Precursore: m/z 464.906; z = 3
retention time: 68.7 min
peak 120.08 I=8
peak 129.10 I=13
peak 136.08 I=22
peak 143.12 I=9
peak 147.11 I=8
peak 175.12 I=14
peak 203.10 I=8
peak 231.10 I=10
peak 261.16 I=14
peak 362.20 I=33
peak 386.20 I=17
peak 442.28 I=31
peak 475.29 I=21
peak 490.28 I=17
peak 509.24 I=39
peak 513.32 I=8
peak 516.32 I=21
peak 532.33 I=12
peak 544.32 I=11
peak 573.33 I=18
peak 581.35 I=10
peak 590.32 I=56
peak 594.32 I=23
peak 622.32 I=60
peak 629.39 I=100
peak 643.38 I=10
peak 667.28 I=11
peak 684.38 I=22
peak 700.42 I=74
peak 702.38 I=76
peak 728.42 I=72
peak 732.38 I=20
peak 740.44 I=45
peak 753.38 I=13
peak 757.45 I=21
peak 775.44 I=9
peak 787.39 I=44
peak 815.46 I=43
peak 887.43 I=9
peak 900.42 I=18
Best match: EGKPDLYDLTGGK
Confidence: 0.99
Chemical formula: C61H97N15O22; Theoretical neutral mass: 1391.6933 Da; Cleavages seen: 6 of 12; Protein's organism: Toxoplasma gondii; Residues the ladder does not order: E1-L6
Labelled peaks:
peak 120.08 I=8 (unknown)
peak 129.10 I=13 (y1-18)
peak 136.08 I=22 (immonium Y)
peak 143.12 I=9 (unknown)
peak 147.11 I=8 (y1)
peak 175.12 I=14 (unknown)
peak 203.10 I=8 (unknown)
peak 231.10 I=10 (unknown)
peak 261.16 I=14 (y3)
peak 362.20 I=33 (y4)
peak 386.20 I=17 (unknown)
peak 442.28 I=31 (unknown)
peak 475.29 I=21 (y5)
peak 490.28 I=17 (unknown)
peak 509.24 I=39 (b5-18)
peak 513.32 I=8 (unknown)
peak 516.32 I=21 (unknown)
peak 532.33 I=12 (unknown)
peak 544.32 I=11 (unknown)
peak 573.33 I=18 (unknown)
peak 581.35 I=10 (unknown)
peak 590.32 I=56 (y6)
peak 594.32 I=23 (unknown)
peak 622.32 I=60 (b6-18)
peak 629.39 I=100 (unknown)
peak 643.38 I=10 (unknown)
peak 667.28 I=11 (unknown)
peak 684.38 I=22 (unknown)
peak 700.42 I=74 (unknown)
peak 702.38 I=76 (unknown)
peak 728.42 I=72 (unknown)
peak 732.38 I=20 (unknown)
peak 740.44 I=45 (unknown)
peak 753.38 I=13 (y7)
peak 757.45 I=21 (unknown)
peak 775.44 I=9 (unknown)
peak 787.39 I=44 (unknown)
peak 815.46 I=43 (unknown)
peak 887.43 I=9 (unknown)
peak 900.42 I=18 (b8-18)

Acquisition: The study covers Homo sapiens and Toxoplasma gondii RH. The protease used was trypsin. Instrument | Q Exactive HF.